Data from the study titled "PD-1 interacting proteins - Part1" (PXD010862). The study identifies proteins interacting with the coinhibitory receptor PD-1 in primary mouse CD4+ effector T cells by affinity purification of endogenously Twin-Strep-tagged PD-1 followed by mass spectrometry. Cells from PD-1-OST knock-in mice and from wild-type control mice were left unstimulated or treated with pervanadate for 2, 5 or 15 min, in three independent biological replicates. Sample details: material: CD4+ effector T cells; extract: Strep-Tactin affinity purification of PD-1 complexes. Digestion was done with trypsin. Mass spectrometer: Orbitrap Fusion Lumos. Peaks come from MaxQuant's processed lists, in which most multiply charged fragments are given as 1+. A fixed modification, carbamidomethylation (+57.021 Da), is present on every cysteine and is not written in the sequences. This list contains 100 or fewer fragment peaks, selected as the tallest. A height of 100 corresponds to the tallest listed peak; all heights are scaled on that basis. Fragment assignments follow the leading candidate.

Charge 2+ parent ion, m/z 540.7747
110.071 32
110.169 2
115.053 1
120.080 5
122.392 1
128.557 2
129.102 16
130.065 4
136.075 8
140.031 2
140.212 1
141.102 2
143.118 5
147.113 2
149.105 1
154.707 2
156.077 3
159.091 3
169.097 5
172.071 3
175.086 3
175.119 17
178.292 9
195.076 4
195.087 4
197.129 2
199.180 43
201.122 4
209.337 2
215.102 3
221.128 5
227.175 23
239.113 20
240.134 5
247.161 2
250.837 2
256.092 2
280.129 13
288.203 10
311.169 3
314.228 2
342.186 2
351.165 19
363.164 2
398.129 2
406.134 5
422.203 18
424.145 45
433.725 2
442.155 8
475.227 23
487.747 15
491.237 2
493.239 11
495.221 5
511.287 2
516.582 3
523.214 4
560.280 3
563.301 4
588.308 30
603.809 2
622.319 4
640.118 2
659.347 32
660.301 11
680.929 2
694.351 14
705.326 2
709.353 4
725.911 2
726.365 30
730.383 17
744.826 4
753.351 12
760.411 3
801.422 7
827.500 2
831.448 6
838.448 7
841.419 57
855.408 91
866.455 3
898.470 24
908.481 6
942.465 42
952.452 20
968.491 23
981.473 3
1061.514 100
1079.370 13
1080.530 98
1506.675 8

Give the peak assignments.
175.12 -> y1 +R, 475.23 -> y4 +GQD, 588.31 -> y5 +L, 659.35 -> y6 +A, 730.38 -> y7 +A, 801.42 -> y8 +A, 898.47 -> y9 +P, 280.13 -> b3 +[-17.0265]-QAP, 351.17 -> b4 +A, 422.20 -> b5 +A, 493.24 -> b6 +A

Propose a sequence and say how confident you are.
[-17.0265]-QAPAAALGQDR
ID confidence: high
Lower-ranked matches: none